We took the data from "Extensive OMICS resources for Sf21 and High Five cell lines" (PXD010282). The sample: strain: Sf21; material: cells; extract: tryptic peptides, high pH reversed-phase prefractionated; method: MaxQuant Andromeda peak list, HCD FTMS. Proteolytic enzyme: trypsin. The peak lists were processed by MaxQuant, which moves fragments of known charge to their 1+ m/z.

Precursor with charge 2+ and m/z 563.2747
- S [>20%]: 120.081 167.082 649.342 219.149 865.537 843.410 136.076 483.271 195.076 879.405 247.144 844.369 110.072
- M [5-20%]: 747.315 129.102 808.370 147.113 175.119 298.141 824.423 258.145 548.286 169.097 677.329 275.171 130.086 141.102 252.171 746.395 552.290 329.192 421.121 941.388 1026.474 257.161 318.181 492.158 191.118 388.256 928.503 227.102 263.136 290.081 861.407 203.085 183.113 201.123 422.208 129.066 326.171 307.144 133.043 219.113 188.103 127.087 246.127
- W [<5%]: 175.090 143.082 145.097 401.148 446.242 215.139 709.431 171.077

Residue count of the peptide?
9 amino acid residues.

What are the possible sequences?
VFAMEC[Carbamidomethyl]IQK
Probability: 99%

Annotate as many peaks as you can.
120.08 -> immonium F, 129.10 -> y1-H2O, 130.09 -> y1-NH3, 133.04 -> immonium C(cam), 147.11 -> y1, 219.15 -> a2, 247.14 -> b2, 257.16 -> y2-H2O, 258.15 -> y2-NH3, 275.17 -> y2, 318.18 -> b3, 388.26 -> y3, 421.12 -> internal MEC[Carbamidomethyl], 492.16 -> internal AMEC[Carbamidomethyl], 548.29 -> y4, 677.33 -> y5, 808.37 -> y6, 879.41 -> y7, 1026.47 -> y8

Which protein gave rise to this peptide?
HEAT repeat-containing protein 5B isoform X1 (LOC118277822, A0A9R0E0S1, Spodoptera frugiperda), residues 1219 to 1227 (shared; other genes: 2).